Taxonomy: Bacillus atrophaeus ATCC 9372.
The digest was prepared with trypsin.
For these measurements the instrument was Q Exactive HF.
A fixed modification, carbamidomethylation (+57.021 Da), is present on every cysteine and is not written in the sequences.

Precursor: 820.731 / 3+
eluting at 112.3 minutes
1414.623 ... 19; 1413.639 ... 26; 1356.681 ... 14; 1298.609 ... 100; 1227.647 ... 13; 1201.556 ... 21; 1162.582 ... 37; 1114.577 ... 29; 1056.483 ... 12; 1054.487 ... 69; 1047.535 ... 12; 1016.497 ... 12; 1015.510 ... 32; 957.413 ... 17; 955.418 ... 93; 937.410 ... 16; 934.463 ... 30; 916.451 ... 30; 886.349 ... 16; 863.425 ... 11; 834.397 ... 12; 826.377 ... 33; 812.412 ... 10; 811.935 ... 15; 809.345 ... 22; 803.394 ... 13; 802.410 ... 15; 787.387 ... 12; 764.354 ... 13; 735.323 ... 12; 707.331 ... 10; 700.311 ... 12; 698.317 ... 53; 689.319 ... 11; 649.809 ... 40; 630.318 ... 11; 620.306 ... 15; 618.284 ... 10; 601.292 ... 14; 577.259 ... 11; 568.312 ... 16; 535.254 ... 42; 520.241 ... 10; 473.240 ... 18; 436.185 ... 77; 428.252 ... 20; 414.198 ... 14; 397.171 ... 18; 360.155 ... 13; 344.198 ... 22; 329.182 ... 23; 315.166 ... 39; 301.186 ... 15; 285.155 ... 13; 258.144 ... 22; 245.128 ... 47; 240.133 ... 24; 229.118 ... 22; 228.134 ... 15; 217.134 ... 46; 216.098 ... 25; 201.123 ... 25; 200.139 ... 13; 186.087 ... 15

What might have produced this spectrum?
ISGAVGTYANIDPFVEQYVCEK
Conf.: 99%

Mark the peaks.
186.087 is int AN, 200.139 is int NI-CO, 201.123 is b2, 216.098 is int SGA, 217.134 is int PF-CO, 228.134 is int NI, 229.118 is int ID, 240.133 is b3-H2O, 245.128 is int PF, 258.144 is b3, 285.155 is int GAVG, 301.186 is a4, 315.166 is int SGAV, 329.182 is b4, 344.198 is int PFV, 360.155 is int DPF, 414.198 is int ANID, 428.252 is b5, 436.185 is y3, 473.240 is int IDPF, 520.241 is int VEQY, 535.254 is y4, 568.312 is b7-H2O, 649.809 is y10++, 698.317 is y5, 802.410 is b9-H2O, 809.345 is y6-NH3, 826.377 is y6, 916.451 is b10-H2O, 934.463 is b10, 937.410 is y7-H2O, 955.418 is y7, 1054.487 is y8, 1162.582 is b12, 1201.556 is y9, 1298.609 is y10, 1413.639 is y11

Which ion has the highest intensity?
The signal at m/z 1298.609 corresponds to y10, namely the last 10 residues (PFVEQYVCEK), charge 1+.

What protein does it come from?
Adenylosuccinate lyase (BATR1942_00745, A0ABM5LTJ1), residues 180 to 201.

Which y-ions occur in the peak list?
y3, y4, y5, y6, y7, y8, y9, y10 and y11.

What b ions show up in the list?
b2, b3, b4, b5, b10 and b12.